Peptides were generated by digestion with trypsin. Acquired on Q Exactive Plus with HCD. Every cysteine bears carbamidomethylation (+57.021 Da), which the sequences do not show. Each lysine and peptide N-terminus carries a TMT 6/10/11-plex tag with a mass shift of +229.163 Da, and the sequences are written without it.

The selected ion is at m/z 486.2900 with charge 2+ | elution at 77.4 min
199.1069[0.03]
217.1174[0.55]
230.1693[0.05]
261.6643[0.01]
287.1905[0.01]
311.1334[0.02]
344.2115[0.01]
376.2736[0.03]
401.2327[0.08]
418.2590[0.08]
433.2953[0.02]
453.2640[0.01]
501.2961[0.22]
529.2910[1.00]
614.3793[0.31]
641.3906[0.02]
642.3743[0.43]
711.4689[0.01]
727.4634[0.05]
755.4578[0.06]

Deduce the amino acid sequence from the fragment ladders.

Precursor record: m/z 486.2900 | charge 2+ | neutral mass 970.565 Da.

Start at 1.007 (a proton) and follow the b series from the N-terminus:
b1 287.1905: +286.1832 = G with the terminal +229.16
b2 344.2115: +57.0210 = G
b3 401.2327: +57.0212 = G
b4 529.2910: +128.0583 = Q
b5 642.3743: +113.0833 = L/I
b6 755.4578: +113.0835 = L/I
Step from the last b ion to MH+ less water: 198.10 = a gap (could be P + T, in either order)

That gives GGGQLL[198.10 Da]; these steps do not settle the rest. Each L may be isoleucine.

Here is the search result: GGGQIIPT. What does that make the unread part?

198.10 Da is PT, whose residues add up to 198.100.
The peptide's calculated mass is 970.565 Da.

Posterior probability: 99%
Labelled peaks: 217.12 y2 | 287.19 b1 | 344.21 b2 | 401.23 b3 | 529.29 b4 | 642.37 b5 | 755.46 b6 | 199.11 y2-H2O | 501.30 a4 | 614.38 a5 | 727.46 a6 | 230.17 whole tag